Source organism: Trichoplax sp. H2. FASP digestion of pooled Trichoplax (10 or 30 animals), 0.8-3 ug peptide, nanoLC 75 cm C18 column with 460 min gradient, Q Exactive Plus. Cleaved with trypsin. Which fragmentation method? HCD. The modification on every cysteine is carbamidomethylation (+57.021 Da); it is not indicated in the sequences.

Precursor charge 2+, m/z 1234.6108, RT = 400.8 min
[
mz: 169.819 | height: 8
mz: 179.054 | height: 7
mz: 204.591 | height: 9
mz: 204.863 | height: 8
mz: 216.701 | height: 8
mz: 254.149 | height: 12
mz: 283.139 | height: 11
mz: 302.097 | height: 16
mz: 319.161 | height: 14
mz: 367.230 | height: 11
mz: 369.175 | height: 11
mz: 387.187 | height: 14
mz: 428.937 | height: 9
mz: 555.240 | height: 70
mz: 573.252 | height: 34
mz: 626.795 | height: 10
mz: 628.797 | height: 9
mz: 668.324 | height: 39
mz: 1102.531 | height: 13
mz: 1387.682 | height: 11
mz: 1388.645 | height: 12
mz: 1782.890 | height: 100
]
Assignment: DADIGTIPNAIGEVLNQADEIGDK
ID confidence: fairly high, 90%
Mods: none
Calculated mass: 2467.2078 Da
Precursor mass error: -0.3 ppm
Intensity explained: 74%
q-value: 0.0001
Protein match: Dolichyl-diphosphooligosaccharide--protein glycosyltransferase subunit 2 (TRIADDRAFT_64329, B3SAA0)
Neutral mass: 2467.207 Da
Order taken from the database: D1-D3, I4-T6, P8-I11, G12-V14, L15-I21, G22-K24
Peaks accounted for:
[
mz: 169.819 | height: 8 | id: unassigned
mz: 179.054 | height: 7 | id: unassigned
mz: 204.591 | height: 9 | id: unassigned
mz: 204.863 | height: 8 | id: unassigned
mz: 216.701 | height: 8 | id: unassigned
mz: 254.149 | height: 12 | id: unassigned
mz: 283.139 | height: 11 | id: int. PNA
mz: 302.097 | height: 16 | id: b3
mz: 319.161 | height: 14 | id: y3
mz: 367.230 | height: 11 | id: unassigned
mz: 369.175 | height: 11 | id: unassigned
mz: 387.187 | height: 14 | id: int. DIGT
mz: 428.937 | height: 9 | id: unassigned
mz: 555.240 | height: 70 | id: b6-H2O
mz: 573.252 | height: 34 | id: b6
mz: 626.795 | height: 10 | id: unassigned
mz: 628.797 | height: 9 | id: unassigned
mz: 668.324 | height: 39 | id: b7-H2O
mz: 1102.531 | height: 13 | id: y10
mz: 1387.682 | height: 11 | id: y13
mz: 1388.645 | height: 12 | id: unassigned
mz: 1782.890 | height: 100 | id: y17
]